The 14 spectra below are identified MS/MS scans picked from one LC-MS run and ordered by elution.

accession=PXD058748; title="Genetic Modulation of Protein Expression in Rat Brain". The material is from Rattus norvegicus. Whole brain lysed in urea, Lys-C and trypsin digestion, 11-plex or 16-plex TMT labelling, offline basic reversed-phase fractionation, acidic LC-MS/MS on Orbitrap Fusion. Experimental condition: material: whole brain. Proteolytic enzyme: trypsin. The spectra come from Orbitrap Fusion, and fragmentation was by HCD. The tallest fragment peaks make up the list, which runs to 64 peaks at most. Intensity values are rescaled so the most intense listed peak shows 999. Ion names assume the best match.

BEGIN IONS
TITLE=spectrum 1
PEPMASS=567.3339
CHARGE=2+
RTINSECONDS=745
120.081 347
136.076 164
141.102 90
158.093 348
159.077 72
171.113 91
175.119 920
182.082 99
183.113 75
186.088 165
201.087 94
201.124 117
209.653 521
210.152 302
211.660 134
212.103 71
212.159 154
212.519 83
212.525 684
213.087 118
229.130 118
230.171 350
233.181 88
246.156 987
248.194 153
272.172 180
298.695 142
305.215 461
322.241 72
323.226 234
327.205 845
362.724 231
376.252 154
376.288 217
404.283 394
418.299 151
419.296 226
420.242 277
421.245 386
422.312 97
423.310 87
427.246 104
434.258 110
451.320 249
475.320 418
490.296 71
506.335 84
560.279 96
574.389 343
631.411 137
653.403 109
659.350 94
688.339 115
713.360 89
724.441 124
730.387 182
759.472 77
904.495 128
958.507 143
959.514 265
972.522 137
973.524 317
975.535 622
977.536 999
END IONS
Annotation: [(158.093, "y1-NH3"), (175.119, "y1"), (229.130, "y2-NH3"), (246.156, "y2"), (305.215, "cleaved tag"), (376.288, "a1"), (404.283, "b1"), (475.320, "b2"), (560.279, "y5"), (574.389, "b3"), (631.411, "b4"), (659.350, "y6"), (713.360, "y7-NH3"), (730.387, "y7"), (759.472, "b5")]
Interpretation: [TMTpro]-VAVGQEAR
Estimated confidence: 0.99
Modified residues: a TMTpro tag on the N-terminus; Organism: Rattus norvegicus; Precursor neutral mass: 1132.653 Da

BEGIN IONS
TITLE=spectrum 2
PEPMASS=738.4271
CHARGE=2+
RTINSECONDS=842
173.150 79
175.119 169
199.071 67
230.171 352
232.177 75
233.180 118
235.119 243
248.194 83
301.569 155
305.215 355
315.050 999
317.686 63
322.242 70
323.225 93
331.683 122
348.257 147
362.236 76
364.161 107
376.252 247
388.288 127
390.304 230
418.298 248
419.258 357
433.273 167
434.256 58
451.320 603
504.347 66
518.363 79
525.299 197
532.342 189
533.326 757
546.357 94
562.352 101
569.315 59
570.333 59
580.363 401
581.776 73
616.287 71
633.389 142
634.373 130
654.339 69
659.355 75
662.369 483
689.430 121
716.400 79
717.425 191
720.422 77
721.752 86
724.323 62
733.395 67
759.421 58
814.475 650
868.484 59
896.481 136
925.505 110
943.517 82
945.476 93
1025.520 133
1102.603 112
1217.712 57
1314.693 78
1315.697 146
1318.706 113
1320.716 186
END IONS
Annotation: [(305.215, "cleaved tag"), (364.161, "EPH internal"), (390.304, "a1"), (418.298, "b1"), (451.320, "y1"), (533.326, "b2"), (562.352, "y2-H2O"), (580.363, "y2"), (634.373, "a3"), (662.369, "b3"), (717.425, "y3"), (759.421, "b4"), (814.475, "y4"), (868.484, "a5"), (896.481, "b5"), (925.505, "y5-H2O"), (943.517, "y5"), (1025.520, "b6")]
Interpretation: [TMTpro]-LDEPHEK[TMTpro]
Estimated confidence: 0.90
Modified residues: a TMTpro tag on the N-terminus and a TMTpro tag on K7; Organism: Rattus norvegicus; Precursor neutral mass: 1474.840 Da

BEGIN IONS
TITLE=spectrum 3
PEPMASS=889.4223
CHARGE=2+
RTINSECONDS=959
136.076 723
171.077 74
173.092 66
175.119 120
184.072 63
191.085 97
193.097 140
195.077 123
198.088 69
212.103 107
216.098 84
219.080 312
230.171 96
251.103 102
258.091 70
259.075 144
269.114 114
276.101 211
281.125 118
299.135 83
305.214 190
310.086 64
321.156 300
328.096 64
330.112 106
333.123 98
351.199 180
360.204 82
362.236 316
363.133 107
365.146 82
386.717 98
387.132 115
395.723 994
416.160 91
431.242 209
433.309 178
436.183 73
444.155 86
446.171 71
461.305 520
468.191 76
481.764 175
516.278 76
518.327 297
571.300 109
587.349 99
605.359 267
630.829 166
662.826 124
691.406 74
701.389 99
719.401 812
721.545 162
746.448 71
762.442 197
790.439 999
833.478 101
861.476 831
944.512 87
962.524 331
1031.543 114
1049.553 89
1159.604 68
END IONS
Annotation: [(136.076, "immonium Y"), (173.092, "AT internal"), (191.085, "M[Oxidation]A-CO internal"), (198.088, "SQ-H2O internal"), (216.098, "SQ internal"), (219.080, "M[Oxidation]A internal"), (251.103, "y2-H2O"), (269.114, "y2"), (276.101, "QM[Oxidation] internal"), (305.214, "cleaved tag"), (333.123, "M[Oxidation]AGG internal"), (362.236, "b1"), (363.133, "SQM[Oxidation] internal"), (365.146, "y4-H2O"), (433.309, "a2"), (436.183, "y5-H2O"), (461.305, "b2"), (518.327, "b3"), (587.349, "b4-H2O"), (605.359, "b4"), (691.406, "a5"), (701.389, "b5-H2O"), (719.401, "b5"), (762.442, "a6"), (790.439, "b6"), (833.478, "a7"), (861.476, "b7"), (944.512, "b8-H2O"), (962.524, "b8"), (1031.543, "b9-H2O"), (1049.553, "b9"), (1159.604, "b10-H2O")]
Interpretation: [TMTpro]-GVGSNAATSQM[Oxidation]AGGYS
Estimated confidence: 0.99
Modified residues: a TMTpro tag on the N-terminus and oxidation on M11; Organism: Rattus norvegicus; Precursor neutral mass: 1776.830 Da

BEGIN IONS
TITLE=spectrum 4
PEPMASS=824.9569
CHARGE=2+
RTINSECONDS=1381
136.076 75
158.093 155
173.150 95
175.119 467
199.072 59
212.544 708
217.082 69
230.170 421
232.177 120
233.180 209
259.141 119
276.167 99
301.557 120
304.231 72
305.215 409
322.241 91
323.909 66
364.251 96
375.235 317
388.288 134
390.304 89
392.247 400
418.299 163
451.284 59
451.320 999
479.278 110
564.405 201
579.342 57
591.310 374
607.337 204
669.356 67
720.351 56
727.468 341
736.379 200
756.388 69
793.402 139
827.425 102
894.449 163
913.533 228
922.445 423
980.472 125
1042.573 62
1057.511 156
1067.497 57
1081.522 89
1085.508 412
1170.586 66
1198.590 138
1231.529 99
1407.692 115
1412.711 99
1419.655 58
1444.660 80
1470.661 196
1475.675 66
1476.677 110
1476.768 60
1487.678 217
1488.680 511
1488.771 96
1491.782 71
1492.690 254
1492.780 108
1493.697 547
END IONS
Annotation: [(136.076, "immonium Y"), (305.215, "cleaved tag"), (364.251, "a1"), (392.247, "b1"), (451.284, "a2"), (451.320, "y1"), (479.278, "b2"), (564.405, "y2"), (579.342, "a3"), (607.337, "b3"), (727.468, "y3"), (736.379, "b4"), (793.402, "b5"), (894.449, "a6"), (913.533, "y5"), (922.445, "b6"), (1042.573, "y6"), (1057.511, "a7"), (1067.497, "b7-H2O"), (1085.508, "b7"), (1198.590, "b8")]
Interpretation: [TMTpro]-SSQEGEYIK[TMTpro]
Estimated confidence: 0.99
Modified residues: a TMTpro tag on the N-terminus and a TMTpro tag on K9; Organism: Rattus norvegicus; Precursor neutral mass: 1647.899 Da

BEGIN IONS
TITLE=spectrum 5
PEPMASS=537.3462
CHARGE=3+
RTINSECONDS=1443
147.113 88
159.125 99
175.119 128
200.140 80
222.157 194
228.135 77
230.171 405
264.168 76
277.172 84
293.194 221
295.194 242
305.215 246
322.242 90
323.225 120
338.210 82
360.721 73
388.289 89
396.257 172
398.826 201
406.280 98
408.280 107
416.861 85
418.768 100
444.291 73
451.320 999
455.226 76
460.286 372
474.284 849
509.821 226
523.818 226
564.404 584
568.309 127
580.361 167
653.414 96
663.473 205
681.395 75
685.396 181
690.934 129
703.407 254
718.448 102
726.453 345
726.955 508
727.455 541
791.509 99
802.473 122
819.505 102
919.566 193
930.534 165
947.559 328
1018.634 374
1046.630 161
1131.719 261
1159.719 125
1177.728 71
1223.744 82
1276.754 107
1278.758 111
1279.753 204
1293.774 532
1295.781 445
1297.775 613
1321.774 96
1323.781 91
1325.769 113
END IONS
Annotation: [(305.215, "cleaved tag"), (360.721, "b4++"), (451.320, "y1"), (474.284, "b6++"), (523.818, "b7++"), (564.404, "y2"), (580.361, "b8++"), (663.473, "y3"), (703.407, "b4-NH3"), (791.509, "a5"), (802.473, "b5-NH3"), (819.505, "b5"), (919.566, "a6"), (930.534, "b6-NH3"), (947.559, "b6"), (1018.634, "a7"), (1046.630, "b7"), (1131.719, "a8"), (1159.719, "b8")]
Interpretation: [TMTpro]-RTGTVQVLK[TMTpro]
Estimated confidence: 0.98
Modified residues: a TMTpro tag on the N-terminus and a TMTpro tag on K9; Organism: Rattus norvegicus; Precursor neutral mass: 1609.017 Da

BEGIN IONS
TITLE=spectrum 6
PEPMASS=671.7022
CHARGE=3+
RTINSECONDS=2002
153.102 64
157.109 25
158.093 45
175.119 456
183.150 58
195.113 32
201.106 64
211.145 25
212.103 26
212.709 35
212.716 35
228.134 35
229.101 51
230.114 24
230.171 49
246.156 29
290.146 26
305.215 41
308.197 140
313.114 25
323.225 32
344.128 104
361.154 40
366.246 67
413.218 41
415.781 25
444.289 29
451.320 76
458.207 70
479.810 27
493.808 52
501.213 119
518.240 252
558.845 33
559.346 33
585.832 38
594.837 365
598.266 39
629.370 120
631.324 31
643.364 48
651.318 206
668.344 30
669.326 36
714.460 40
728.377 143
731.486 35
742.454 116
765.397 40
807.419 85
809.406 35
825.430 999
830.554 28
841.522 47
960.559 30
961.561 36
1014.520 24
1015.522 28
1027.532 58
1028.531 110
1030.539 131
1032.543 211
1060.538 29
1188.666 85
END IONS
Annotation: [(157.109, "y1-H2O"), (158.093, "y1-NH3"), (175.119, "y1"), (183.150, "PI-CO internal"), (195.113, "PP internal"), (201.106, "PM-CO internal"), (211.145, "PI internal"), (228.134, "VQ internal"), (229.101, "PM internal"), (290.146, "y2"), (305.215, "cleaved tag"), (308.197, "PPI internal"), (344.128, "PMD internal"), (413.218, "y7++"), (493.808, "b6++"), (501.213, "y4-NH3"), (518.240, "y4"), (585.832, "b8-H2O++"), (594.837, "b8++"), (629.370, "b3-NH3"), (631.324, "y5"), (643.364, "b9++"), (651.318, "PPIPMD internal"), (728.377, "y6"), (742.454, "b4-NH3"), (807.419, "y7-H2O"), (825.430, "y7"), (841.522, "b5-NH3"), (1188.666, "b8")]
Interpretation: [TMTpro]-RQGIVQSDPPIPMDR
Estimated confidence: 0.99
Modified residues: a TMTpro tag on the N-terminus; Precursor neutral mass: 2012.085 Da

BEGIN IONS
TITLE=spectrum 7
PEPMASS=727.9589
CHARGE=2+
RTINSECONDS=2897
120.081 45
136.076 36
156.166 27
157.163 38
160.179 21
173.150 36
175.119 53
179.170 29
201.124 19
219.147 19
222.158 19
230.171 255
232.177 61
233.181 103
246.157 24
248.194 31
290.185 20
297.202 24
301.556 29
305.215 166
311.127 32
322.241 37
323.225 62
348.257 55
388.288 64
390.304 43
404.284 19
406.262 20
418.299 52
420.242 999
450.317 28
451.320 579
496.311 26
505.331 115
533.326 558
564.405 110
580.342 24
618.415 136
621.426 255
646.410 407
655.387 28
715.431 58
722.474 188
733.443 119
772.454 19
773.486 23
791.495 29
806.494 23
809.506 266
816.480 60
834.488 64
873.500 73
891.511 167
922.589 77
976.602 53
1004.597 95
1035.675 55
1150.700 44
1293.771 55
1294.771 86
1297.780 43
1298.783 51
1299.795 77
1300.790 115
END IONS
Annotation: [(201.124, "IS internal"), (305.215, "cleaved tag"), (420.242, "b1"), (451.320, "y1"), (505.331, "a2"), (533.326, "b2"), (564.405, "y2"), (618.415, "a3"), (621.426, "y3"), (646.410, "b3"), (715.431, "b4-H2O"), (722.474, "y4"), (733.443, "b4"), (791.495, "y5-H2O"), (806.494, "a5"), (809.506, "y5"), (816.480, "b5-H2O"), (834.488, "b5"), (873.500, "b6-H2O"), (891.511, "b6"), (922.589, "y6"), (976.602, "a7"), (1004.597, "b7"), (1035.675, "y7")]
Interpretation: [TMTpro]-DLISTGIK[TMTpro]
Estimated confidence: 0.99
Modified residues: a TMTpro tag on the N-terminus and a TMTpro tag on K8; Organism: Rattus norvegicus; Precursor neutral mass: 1453.903 Da

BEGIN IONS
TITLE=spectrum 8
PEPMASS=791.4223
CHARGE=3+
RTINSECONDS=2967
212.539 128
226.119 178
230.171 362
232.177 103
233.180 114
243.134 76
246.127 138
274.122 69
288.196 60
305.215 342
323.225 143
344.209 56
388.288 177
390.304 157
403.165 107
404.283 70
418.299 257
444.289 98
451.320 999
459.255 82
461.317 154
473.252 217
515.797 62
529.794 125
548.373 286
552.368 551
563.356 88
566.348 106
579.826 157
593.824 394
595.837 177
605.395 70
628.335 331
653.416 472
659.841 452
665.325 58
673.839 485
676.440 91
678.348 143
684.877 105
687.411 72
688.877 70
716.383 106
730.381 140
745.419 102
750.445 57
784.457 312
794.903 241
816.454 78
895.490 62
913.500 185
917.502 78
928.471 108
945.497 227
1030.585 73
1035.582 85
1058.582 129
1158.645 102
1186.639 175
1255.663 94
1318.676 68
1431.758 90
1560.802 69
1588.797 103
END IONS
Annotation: [(243.134, "EL internal"), (246.127, "C[Carbamidomethyl]L-CO internal"), (274.122, "C[Carbamidomethyl]L internal"), (305.215, "cleaved tag"), (344.209, "b3++"), (403.165, "C[Carbamidomethyl]LE internal"), (451.320, "y1"), (461.317, "b1"), (473.252, "b5++"), (529.794, "b6++"), (552.368, "y2"), (593.824, "b7++"), (653.416, "y3"), (665.325, "b8-NH3++"), (673.839, "b8++"), (687.411, "b3"), (730.381, "b9++"), (784.457, "y4"), (794.903, "b10++"), (816.454, "b4"), (895.490, "y5-H2O"), (913.500, "y5"), (917.502, "a5"), (928.471, "b5-NH3"), (945.497, "b5"), (1030.585, "a6"), (1058.582, "b6"), (1158.645, "a7"), (1186.639, "b7"), (1560.802, "a10"), (1588.797, "b10")]
Interpretation: [TMTpro]-RPEEELQC[Carbamidomethyl]LEMTTK[TMTpro]
Estimated confidence: 0.99
Modified residues: a TMTpro tag on the N-terminus, carbamidomethylation on C8 and a TMTpro tag on K14; Organism: Rattus norvegicus; Precursor neutral mass: 2371.245 Da

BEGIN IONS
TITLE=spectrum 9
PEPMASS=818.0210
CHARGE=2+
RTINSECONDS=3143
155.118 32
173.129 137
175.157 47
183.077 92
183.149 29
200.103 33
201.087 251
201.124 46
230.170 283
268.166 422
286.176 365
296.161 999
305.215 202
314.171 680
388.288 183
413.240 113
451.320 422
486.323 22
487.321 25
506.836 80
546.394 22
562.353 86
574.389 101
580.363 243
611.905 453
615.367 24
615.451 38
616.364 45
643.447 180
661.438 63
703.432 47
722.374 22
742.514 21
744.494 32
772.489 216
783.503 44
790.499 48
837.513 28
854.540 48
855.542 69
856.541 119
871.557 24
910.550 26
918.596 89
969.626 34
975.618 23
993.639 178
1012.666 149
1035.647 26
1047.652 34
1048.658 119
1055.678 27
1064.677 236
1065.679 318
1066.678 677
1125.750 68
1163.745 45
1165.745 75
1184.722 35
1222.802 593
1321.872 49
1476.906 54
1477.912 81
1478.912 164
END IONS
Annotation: [(173.129, "SI-CO internal"), (183.077, "b2-H2O"), (201.087, "b2"), (201.124, "SI internal"), (286.176, "a3"), (296.161, "b3-H2O"), (305.215, "cleaved tag"), (314.171, "b3"), (413.240, "b4"), (451.320, "y1"), (546.394, "LK[TMTpro] internal"), (562.353, "y2-H2O"), (580.363, "y2"), (611.905, "y5++"), (643.447, "PLK[TMTpro] internal"), (661.438, "y6++"), (742.514, "VPLK[TMTpro] internal"), (772.489, "PLK[TMTpro]E internal"), (1012.666, "y3"), (1055.678, "b7"), (1125.750, "y4"), (1184.722, "b8"), (1222.802, "y5"), (1321.872, "y6")]
Interpretation: [Acetyl]-ASIVPLK[TMTpro]EK[TMTpro]
Estimated confidence: 0.99
Modified residues: acetylation on the N-terminus, a TMTpro tag on K7 and a TMTpro tag on K9; Precursor neutral mass: 1634.027 Da

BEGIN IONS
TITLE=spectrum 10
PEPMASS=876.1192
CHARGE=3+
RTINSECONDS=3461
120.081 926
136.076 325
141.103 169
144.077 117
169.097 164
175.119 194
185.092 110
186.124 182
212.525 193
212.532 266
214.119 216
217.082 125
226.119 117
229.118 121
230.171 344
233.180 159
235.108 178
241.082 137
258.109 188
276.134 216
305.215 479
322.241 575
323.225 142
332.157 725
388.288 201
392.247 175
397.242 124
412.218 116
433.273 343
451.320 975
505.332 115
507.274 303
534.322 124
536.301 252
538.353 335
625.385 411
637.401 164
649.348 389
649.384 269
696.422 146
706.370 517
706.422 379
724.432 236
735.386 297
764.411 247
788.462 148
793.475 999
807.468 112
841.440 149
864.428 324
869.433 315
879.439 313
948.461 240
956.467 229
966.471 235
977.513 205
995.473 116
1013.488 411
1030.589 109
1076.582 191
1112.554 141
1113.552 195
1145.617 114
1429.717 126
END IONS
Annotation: [(136.076, "immonium Y"), (305.215, "cleaved tag"), (433.273, "b1"), (451.320, "y1"), (534.322, "b2"), (637.401, "y2"), (649.348, "b3"), (706.370, "b4"), (706.422, "y3-H2O"), (724.432, "y3"), (807.468, "y4-CH4SO"), (841.440, "a5"), (869.433, "b5"), (956.467, "b6"), (995.473, "b7-H2O"), (1013.488, "b7"), (1112.554, "b8"), (1113.552, "b8 M+1")]
Interpretation: [TMTpro]-QTDGYSGVNVTDLTM[Oxidation]SWK[TMTpro]
Estimated confidence: 0.98
Modified residues: a TMTpro tag on the N-terminus, oxidation on M15 and a TMTpro tag on K18; Organism: Rattus norvegicus; Precursor neutral mass: 2625.336 Da

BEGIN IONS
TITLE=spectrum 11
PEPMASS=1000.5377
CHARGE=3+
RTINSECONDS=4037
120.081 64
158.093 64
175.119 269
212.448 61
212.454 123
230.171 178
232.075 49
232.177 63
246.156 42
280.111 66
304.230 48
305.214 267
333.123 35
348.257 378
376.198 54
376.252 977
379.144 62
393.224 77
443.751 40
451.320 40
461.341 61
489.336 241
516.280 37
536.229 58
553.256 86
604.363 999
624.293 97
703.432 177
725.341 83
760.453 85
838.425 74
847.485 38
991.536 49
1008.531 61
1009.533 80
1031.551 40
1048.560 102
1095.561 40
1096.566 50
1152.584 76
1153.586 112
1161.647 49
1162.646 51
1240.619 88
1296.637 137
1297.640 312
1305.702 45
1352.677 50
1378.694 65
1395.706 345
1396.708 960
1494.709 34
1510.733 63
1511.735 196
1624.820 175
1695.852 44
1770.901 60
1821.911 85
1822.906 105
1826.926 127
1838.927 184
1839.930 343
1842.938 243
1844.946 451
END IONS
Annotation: [(120.081, "immonium F"), (305.214, "cleaved tag"), (333.123, "TAC[Carbamidomethyl] internal"), (348.257, "a1"), (376.252, "b1"), (379.144, "AC[Carbamidomethyl]F internal"), (451.320, "y1"), (461.341, "a2"), (489.336, "b2"), (604.363, "b3"), (703.432, "b4"), (760.453, "b5"), (847.485, "b6"), (991.536, "b8"), (1048.560, "b9"), (1161.647, "b10"), (1162.646, "b10 M+1")]
Interpretation: [TMTpro]-ALDVGSGSGILTAC[Carbamidomethyl]FARMVGHSGK[TMTpro]
Estimated confidence: 0.90
Modified residues: a TMTpro tag on the N-terminus, carbamidomethylation on C14 and a TMTpro tag on K24; Organism: Rattus norvegicus; Precursor neutral mass: 2998.591 Da

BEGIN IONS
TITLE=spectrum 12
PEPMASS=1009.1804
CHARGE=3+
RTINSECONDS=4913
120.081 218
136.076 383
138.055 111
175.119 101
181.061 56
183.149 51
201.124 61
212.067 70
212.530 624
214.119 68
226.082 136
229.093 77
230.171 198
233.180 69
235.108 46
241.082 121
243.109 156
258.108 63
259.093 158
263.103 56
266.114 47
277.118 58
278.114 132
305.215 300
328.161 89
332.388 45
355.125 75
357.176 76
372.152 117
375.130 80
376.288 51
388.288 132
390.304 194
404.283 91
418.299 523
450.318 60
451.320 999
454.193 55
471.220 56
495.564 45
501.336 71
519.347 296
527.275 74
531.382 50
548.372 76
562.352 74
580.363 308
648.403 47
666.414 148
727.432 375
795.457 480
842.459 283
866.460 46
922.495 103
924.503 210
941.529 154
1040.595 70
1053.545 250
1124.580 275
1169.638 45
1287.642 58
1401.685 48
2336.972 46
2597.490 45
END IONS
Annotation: [(120.081, "immonium F"), (136.076, "immonium Y"), (214.119, "NV internal"), (229.093, "NN internal"), (235.108, "AY internal"), (241.082, "EE-H2O internal"), (243.109, "NQ internal"), (258.108, "QE internal"), (259.093, "EE internal"), (263.103, "DF internal"), (277.118, "FE internal"), (278.114, "YN internal"), (305.215, "cleaved tag"), (328.161, "NNV internal"), (357.176, "QEV internal"), (372.152, "NQE internal"), (390.304, "a1"), (418.299, "b1"), (451.320, "y1"), (471.220, "VNQE internal"), (501.336, "b2-H2O"), (519.347, "b2"), (562.352, "y2-H2O"), (580.363, "y2"), (648.403, "b3-H2O"), (666.414, "b3"), (727.432, "y3"), (795.457, "b4"), (842.459, "y4"), (924.503, "b5"), (941.529, "y5"), (1040.595, "y6"), (1053.545, "b6"), (1124.580, "b7"), (1169.638, "y7"), (1287.642, "b8"), (1401.685, "b9")]
Interpretation: [TMTpro]-LTFEEEAYNNVNQEVVDFEK[TMTpro]
Estimated confidence: 0.99
Modified residues: a TMTpro tag on the N-terminus and a TMTpro tag on K20; Organism: Rattus norvegicus; Precursor neutral mass: 3024.519 Da

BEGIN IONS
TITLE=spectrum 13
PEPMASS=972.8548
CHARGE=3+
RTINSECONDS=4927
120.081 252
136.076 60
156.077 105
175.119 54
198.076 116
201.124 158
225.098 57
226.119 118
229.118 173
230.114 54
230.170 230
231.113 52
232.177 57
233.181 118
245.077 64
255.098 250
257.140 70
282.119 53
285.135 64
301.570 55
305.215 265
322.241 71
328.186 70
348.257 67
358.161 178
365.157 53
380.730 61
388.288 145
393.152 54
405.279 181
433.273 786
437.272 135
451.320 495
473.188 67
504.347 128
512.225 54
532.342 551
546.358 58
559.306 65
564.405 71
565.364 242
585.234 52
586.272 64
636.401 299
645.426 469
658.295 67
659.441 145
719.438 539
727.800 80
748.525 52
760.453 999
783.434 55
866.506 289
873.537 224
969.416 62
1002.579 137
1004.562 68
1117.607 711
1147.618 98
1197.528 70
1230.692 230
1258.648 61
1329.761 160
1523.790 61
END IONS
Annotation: [(120.081, "immonium F"), (201.124, "LD-CO internal"), (225.098, "SH internal"), (229.118, "LD internal"), (230.114, "TQ internal"), (245.077, "ED internal"), (257.140, "HF-CO internal"), (282.119, "GSH internal"), (285.135, "HF internal"), (305.215, "cleaved tag"), (328.186, "VLD internal"), (358.161, "DLE internal"), (405.279, "a1"), (433.273, "b1"), (451.320, "y1"), (473.188, "DLED internal"), (504.347, "a2"), (532.342, "b2"), (565.364, "y2"), (636.401, "y3"), (645.426, "b3"), (719.438, "y4-CH4SO"), (760.453, "b4"), (783.434, "y4"), (866.506, "y5-CH4SO"), (873.537, "b5"), (1002.579, "b6"), (1117.607, "b7"), (1147.618, "y8-CH4SO"), (1230.692, "b8"), (1329.761, "b9"), (1523.790, "y11-CH4SO")]
Interpretation: [TMTpro]-QVLDLEDLVFTQGSHFM[Oxidation]ANK[TMTpro]
Estimated confidence: 0.99
Modified residues: a TMTpro tag on the N-terminus, oxidation on M17 and a TMTpro tag on K20; Precursor neutral mass: 2915.543 Da

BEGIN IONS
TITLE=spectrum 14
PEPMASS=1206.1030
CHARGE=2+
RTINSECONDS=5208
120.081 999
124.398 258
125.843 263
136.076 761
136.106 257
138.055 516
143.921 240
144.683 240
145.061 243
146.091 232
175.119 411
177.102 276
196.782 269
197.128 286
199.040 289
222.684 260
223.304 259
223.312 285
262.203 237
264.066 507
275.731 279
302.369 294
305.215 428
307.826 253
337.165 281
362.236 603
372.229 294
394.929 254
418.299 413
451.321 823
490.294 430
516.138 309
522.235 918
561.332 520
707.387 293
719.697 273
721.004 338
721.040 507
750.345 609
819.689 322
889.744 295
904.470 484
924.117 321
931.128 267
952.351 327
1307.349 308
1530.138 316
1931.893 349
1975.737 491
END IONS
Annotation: [(175.119, "y1"), (305.215, "cleaved tag"), (362.236, "b1"), (490.294, "b2"), (522.235, "y4"), (561.332, "b3"), (750.345, "y6"), (904.470, "b6")]
Interpretation: [TMTpro]-GQAVEDVLETLSDIDEMSR
Estimated confidence: 0.90
Modified residues: a TMTpro tag on the N-terminus; Organism: Rattus norvegicus; Precursor neutral mass: 2410.191 Da